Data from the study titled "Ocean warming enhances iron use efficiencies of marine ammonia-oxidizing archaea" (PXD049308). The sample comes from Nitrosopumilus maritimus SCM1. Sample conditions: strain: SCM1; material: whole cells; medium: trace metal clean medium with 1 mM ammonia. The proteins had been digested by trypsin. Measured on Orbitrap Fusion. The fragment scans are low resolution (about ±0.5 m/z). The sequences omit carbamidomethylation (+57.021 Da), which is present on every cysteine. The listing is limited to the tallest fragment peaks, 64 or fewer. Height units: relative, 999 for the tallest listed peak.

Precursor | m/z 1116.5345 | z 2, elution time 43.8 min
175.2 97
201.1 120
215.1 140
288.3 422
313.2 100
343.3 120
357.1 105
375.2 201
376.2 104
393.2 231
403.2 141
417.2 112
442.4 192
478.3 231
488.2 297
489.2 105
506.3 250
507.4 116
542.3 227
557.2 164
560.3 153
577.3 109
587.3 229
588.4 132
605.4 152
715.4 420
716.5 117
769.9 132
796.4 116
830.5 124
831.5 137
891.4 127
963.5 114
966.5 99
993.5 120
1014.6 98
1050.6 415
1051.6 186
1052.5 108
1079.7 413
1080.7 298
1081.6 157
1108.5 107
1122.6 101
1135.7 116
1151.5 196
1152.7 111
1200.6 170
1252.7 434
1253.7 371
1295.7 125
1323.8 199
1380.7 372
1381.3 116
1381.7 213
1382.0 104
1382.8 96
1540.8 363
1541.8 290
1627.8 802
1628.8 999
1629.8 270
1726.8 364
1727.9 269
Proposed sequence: YGATLVSCGATTGYDAQIDLR [almost certain]
Precursor mass error: +0.7 ppm
Bonds covered: 15 of 20
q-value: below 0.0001
Species: Nitrosopumilus maritimus
Measured neutral mass: 2231.054 Da
Residues whose order the peaks leave open: Y1-T4, A16-I18
Peaks accounted for:
y(1) 175.2
y(2) 288.3
y(3) 403.2
y(6) 715.4
y(7) 830.5
y(8) 993.5
y(9) 1050.6
y(10) 1151.5
y(11) 1252.7
y(12) 1323.8
y(13) 1380.7
y(14) 1540.8
y(15) 1627.8
y(16) 1726.8
b(4) 393.2
b(5) 506.3
b(6) 605.4
b(4)-H2O 375.2
b(5)-H2O 488.2
b(6)-H2O 587.3
b(9)-H2O 891.4
a(5) 478.3
a(6) 577.3
b(5)-H2O 13C 489.2
y(6) 13C 716.5
y(9) 13C 1051.6
y(10) 13C 1152.7
y(11) 13C 1253.7
y(14) 13C 1541.8
y(15) 13C 1628.8
y(16) 13C 1727.9